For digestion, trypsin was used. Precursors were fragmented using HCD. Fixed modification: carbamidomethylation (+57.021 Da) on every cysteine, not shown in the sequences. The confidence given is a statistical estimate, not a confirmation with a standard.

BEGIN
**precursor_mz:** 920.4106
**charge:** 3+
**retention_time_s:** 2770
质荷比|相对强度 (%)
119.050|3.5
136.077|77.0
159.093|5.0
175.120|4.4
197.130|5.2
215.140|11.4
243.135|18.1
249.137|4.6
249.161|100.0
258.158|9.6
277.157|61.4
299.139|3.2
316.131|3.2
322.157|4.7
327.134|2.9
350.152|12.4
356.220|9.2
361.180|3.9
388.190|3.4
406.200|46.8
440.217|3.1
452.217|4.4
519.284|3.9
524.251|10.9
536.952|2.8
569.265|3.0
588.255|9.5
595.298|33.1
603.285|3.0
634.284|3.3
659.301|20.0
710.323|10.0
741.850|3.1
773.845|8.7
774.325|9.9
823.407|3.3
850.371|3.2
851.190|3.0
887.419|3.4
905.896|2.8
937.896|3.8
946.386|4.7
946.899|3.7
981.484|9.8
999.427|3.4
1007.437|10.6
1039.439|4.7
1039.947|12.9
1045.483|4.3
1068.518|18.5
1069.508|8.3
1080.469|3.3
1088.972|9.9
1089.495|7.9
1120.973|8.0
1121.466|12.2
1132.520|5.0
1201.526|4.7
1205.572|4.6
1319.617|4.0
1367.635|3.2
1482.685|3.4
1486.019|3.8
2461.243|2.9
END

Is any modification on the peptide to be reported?
Modified: yes (oxidation on M21).

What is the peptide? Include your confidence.
YLEIYWETDYNHSGTIDAHEM[Oxidation]R (99%)

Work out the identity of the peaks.
136.077 Y immonium
159.093 W immonium
175.120 y1
197.130 int TI-H2O
215.140 int TI
243.135 int LE
249.161 a2
258.158 y2-CH4SO
277.157 b2
316.131 int WE
322.157 y2
350.152 int YW
356.220 int LEI
388.190 b3-H2O
406.200 b3
519.284 b4
588.255 y4
595.298 y5-CH4SO
659.301 y5
710.323 y6-CH4SO
741.850 y13-CH4SO++
773.845 y13++
774.325 y6
823.407 y7-CH4SO
887.419 y7
937.896 y16-NH3++
981.484 y9-CH4SO
1007.437 y17-CH4SO++
1039.439 y17++
1045.483 y9
1068.518 y10-CH4SO
1088.972 y18-CH4SO++
1120.973 y18++
1121.466 y18++ M+1
1132.520 y10
1205.572 y11-CH4SO
1319.617 y12-CH4SO
1482.685 y13-CH4SO

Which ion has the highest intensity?
The peak at m/z 249.161 is the ion a2, which here means the first 2 residues (YL), charge 1+, minus CO.

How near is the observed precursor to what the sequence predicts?
The m/z calculates to 920.4063, so the error is +4.7 ppm.

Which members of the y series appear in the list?
y1, y2, y4, y5, y6, y7, y9, y10, y13, y17 and y18.